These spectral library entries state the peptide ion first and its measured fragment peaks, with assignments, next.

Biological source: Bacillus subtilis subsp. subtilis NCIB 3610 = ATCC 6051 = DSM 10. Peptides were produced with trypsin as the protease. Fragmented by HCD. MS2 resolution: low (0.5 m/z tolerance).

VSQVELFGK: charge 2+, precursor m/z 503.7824
204.21 383 y2
216.19 262
217.22 115
223.13 166
228.20 97
229.22 131
251.09 264
255.15 319
268.89 144
272.19 511
276.15 225
297.22 191 b3-H2O or y5 2+
315.18 145 b3
327.58 114
338.22 592
339.17 151
340.22 126
342.20 124
351.24 627 y3
357.20 114
364.18 131
371.39 170
385.28 999
386.24 223
401.97 553
410.74 130 y7 2+
423.39 108
425.12 194
431.33 260
444.19 116
445.94 129
451.23 538
452.22 192
453.24 118
454.28 100
464.22 402 y4
500.22 699
501.25 195
550.19 118
557.25 129
564.24 281
575.25 127 y5-H2O
593.27 546 y5
594.29 118 y5 iso1
601.30 910
602.32 300
635.31 163
654.22 138
672.25 139
692.27 719 y6
693.31 225 y6 iso1
741.25 125
750.33 161
803.27 274 b7
819.33 167
820.30 379 y7
821.35 126 y7 iso1
837.30 104
838.37 97
856.59 99
890.41 120 y8-NH3
907.42 694 y8
908.64 314
927.40 108
Confidence in the match: near certain, 99%

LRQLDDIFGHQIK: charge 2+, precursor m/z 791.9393
213.08 95
214.24 104
215.32 83
224.19 103
226.25 98
241.99 98 a2 or y2-H2O
244.15 309
245.10 210
248.15 72
249.21 122
251.18 68
253.15 159 b2-NH3
260.13 151 y2
266.14 165
270.10 154 b2
272.01 79
314.10 105
322.24 68
323.06 111
326.16 93
330.12 72
338.89 97
342.20 111
357.06 89
358.14 73
359.25 75
369.30 73
370.16 183 a3 or y3-H2O
371.17 207 y3-NH3 or b6 2+
372.14 76
381.00 106 b3-NH3
388.16 141 y3
441.19 84
470.08 85
548.20 88
553.61 72
570.08 71
582.15 186 y5
584.32 533
592.33 75
597.54 95
598.49 453 b10 2+
606.86 753
626.18 396 b5
648.39 230
662.43 999 b11 2+
718.93 314 b12 2+
728.11 93
728.86 72
729.47 144 y6
741.30 511 b6
742.11 130 b6 iso1
770.19 94
774.28 303
775.30 192
783.26 444 precursor-H2O 2+
842.38 132 y7
854.16 114
1001.24 187
1002.43 111
1058.71 732 b9
1167.68 223
1195.59 308 b10
1196.68 198 b10 iso1
Confidence in the match: near certain, 99%

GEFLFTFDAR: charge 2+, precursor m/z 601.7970
203.16 119
211.09 82
213.08 73
215.11 98
225.12 113
227.13 91
229.15 77 y2-NH3
231.14 292
233.17 268
241.10 95
243.11 111
246.17 542 y2
247.15 77
249.11 148
259.08 359
261.08 183
277.14 247
288.21 70
289.11 101
308.08 155
312.19 82
317.12 93
326.21 146
334.16 530 b3
335.01 80
342.06 82
343.11 87 y3-H2O
344.14 110 y3-NH3
354.14 78
360.15 233
361.15 139 y3
362.21 96
372.07 94
406.19 81
419.09 101 a4
437.20 537
441.13 75
455.16 214
473.16 78
489.15 157
501.11 72
508.16 135 y4
521.18 98
551.37 163
556.13 79
557.17 109
566.17 70 a5
574.30 130
584.21 180
585.26 92
609.23 459 y5
610.26 91 y5 iso1
691.26 107
739.38 80
756.27 999 y6
757.28 269 y6 iso1
762.35 161
869.35 279 y7
870.38 125 y7 iso1
891.42 220
892.43 70
1004.41 111
1016.48 136 y8
1017.44 73 y8 iso1
Confidence in the match: near certain, 99%

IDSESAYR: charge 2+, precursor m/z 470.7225
201.12 232 a2
202.17 19
203.06 17
206.06 11
217.16 40
226.16 10
227.14 16
228.50 14
229.21 325 b2
230.22 27
244.18 40
245.17 16
270.09 14
286.16 26
298.15 33 b3-H2O
304.11 24
314.11 28
316.11 38 b3
321.15 64 y2-NH3
322.19 15
324.26 12
338.25 53 y2
339.21 10
339.92 11
347.86 58
357.12 27
369.07 19
381.15 13
383.07 13
391.80 49
396.15 11
397.18 12
399.16 35
400.09 11
401.05 12
405.18 14
409.17 81 y3
410.22 19 y3 iso1
418.14 12
420.16 20
427.17 19
443.38 11
453.06 40
454.21 24
461.65 37 precursor-H2O 2+
462.34 22
479.21 22 y4-NH3
496.18 432 y4
497.15 94 y4 iso1
544.22 23
607.20 23 y5-H2O
625.16 126 y5
626.27 46 y5 iso1
679.20 11
694.21 37 y6-H2O
695.23 26
697.15 15
712.26 999 y6
713.29 255 y6 iso1
809.26 177 y7-H2O
810.28 55
826.61 11
827.27 841 y7
828.35 264 y7 iso1
Confidence in the match: near certain, 99%

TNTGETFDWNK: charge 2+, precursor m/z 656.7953
216.10 999 b2
216.98 161
221.07 77
226.13 163
243.10 90 y2-H2O
244.11 162 y2-NH3
254.01 85
255.06 73
256.06 98
261.18 446 y2
262.15 248
270.03 122
271.15 80
272.09 132
273.12 96
274.14 74
283.04 71
284.15 147
285.09 130
288.13 154
299.26 88
300.21 75
301.12 87
302.16 124
313.07 79
317.14 178 b3
339.09 79
357.07 90 b4-NH3
364.24 171
371.14 80
385.15 79
389.16 76
413.09 82
416.23 70
429.10 69 y3-H2O
430.13 143 y3-NH3
447.19 540 y3
448.15 116 y3 iso1
468.15 80
485.16 88 b5-H2O
486.17 109 b5-NH3
517.98 80
531.99 133
540.38 106
550.10 107
560.97 92
562.19 334 y4
563.32 87 y4 iso1
597.52 101
633.16 79
639.49 161
709.21 262 y5
710.24 105 y5 iso1
726.31 95
810.30 527 y6
811.31 161 y6 iso1
939.37 150 y7
940.34 71 y7 iso1
996.32 505 y8
997.34 205 y8 iso1
1079.41 72 y9-H2O
1080.39 72 y9-NH3
1097.40 486 y9
1098.38 268 y9 iso1
Confidence in the match: near certain, 99%